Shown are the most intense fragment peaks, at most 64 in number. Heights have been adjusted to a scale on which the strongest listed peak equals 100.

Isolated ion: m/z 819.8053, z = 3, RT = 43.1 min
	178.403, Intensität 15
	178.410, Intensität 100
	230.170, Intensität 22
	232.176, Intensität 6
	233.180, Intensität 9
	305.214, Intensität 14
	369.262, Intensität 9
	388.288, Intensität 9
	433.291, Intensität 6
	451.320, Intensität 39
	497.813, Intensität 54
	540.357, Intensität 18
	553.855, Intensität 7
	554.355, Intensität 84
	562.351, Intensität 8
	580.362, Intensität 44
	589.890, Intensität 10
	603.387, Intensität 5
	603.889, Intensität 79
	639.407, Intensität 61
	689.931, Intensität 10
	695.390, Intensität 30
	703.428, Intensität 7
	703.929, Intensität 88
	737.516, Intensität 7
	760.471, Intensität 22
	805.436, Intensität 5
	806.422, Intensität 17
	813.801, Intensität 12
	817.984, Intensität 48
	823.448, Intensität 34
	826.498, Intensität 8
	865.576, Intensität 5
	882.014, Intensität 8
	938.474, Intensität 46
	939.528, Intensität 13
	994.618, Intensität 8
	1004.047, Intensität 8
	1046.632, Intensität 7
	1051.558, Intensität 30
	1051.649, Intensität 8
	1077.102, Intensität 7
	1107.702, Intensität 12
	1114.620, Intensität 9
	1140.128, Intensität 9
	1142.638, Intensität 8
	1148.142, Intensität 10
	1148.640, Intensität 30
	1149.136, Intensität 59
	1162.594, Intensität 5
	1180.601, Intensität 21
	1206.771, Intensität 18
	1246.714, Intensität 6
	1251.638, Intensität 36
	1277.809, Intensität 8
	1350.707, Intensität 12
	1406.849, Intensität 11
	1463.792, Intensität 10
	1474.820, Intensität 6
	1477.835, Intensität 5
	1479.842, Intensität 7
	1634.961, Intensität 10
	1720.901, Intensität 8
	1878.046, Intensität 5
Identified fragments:
451.32,y1
580.36,y2
695.39,y3
823.45,y4
938.47,y5
1051.56,y6
1180.60,y7
1251.64,y8
1350.71,y9
1463.79,y10
1720.90,y12
737.52,b1
369.26,b1++
865.58,b2
433.29,b2++
994.62,b3
497.81,b3++
1107.70,b4
554.36,b4++
1206.77,b5
603.89,b5++
1277.81,b6
639.41,b6++
1406.85,b7
703.93,b7++
760.47,b8++
1634.96,b9
817.98,b9++
882.01,b10++
1878.05,b11
939.53,b11++
1004.05,b12++
562.35,y2-H2O
805.44,y4-H2O
806.42,y4-NH3
1162.59,y7-H2O
813.80,precursor-H2O+++
305.21,cleaved tag
Suggested sequence: [TMTpro]-K[TMTpro]QELVAELDQDEK[TMTpro]
P(correct): 0.99
Modified residues: a TMTpro tag on the N-terminus, a TMTpro tag on K1 and a TMTpro tag on K13
Formula: C89[13C]21H184N20[15N]6O35
Calculated mass: 2456.3944 Da
Matched intensity: 70%
Bonds covered: 12 of 12
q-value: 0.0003
From protein: Mitogen-activated protein kinase kinase kinase 7 (MAP3K7, O43318)
Position in protein: 547-559
Organism: Homo sapiens
Precursor neutral mass: 2456.394 Da
Stretches of unproven order: none

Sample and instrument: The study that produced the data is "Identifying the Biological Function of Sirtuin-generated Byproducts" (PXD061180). The biological source of the sample is Homo sapiens. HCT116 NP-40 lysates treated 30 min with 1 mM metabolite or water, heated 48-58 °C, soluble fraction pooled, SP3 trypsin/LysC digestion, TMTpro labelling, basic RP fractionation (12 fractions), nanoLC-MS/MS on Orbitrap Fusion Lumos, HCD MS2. Recorded for this sample: strain: HCT116; material: cell lysate; extract: soluble fraction after 48-58 °C heat gradient; multiplexed treatments: water control, O-acetyl-ADP-ribose, ADP-ribose, nicotinamide, NAD, AMP (1 mM each). The protease used was trypsin. The instrument in this experiment was Orbitrap Fusion Lumos; ions were fragmented by HCD.